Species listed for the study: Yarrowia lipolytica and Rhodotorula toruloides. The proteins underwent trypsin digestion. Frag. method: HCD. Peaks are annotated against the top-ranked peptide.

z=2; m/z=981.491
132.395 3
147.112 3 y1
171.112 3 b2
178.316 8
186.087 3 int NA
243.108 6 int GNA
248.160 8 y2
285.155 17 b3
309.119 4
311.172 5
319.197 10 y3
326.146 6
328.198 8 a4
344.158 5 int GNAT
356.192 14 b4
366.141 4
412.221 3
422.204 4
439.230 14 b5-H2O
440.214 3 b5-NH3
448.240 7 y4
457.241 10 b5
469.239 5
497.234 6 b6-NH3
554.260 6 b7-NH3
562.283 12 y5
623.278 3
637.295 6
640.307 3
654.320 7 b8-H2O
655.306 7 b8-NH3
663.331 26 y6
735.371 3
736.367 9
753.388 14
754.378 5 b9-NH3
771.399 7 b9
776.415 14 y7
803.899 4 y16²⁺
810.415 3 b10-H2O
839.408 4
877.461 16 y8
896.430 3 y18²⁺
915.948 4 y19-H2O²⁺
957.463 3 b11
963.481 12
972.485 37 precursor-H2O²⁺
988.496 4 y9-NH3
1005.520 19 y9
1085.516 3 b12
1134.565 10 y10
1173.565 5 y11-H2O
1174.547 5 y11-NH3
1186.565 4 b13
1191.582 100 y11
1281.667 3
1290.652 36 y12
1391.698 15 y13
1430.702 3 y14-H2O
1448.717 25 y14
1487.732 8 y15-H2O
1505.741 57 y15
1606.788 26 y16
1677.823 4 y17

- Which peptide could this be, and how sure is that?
  IGNATGGTVGEQTLTNEATK - 99%

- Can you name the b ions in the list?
  b2, b3, b4, b5, b9, b11, b12 and b13.

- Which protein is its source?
  Proteophosphoglycan ppg4 (FGENESH: predicted gene_5.315, A0A0K3CAY4, Rhodotorula toruloides), residues 10 to 29.

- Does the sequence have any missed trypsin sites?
  There are none.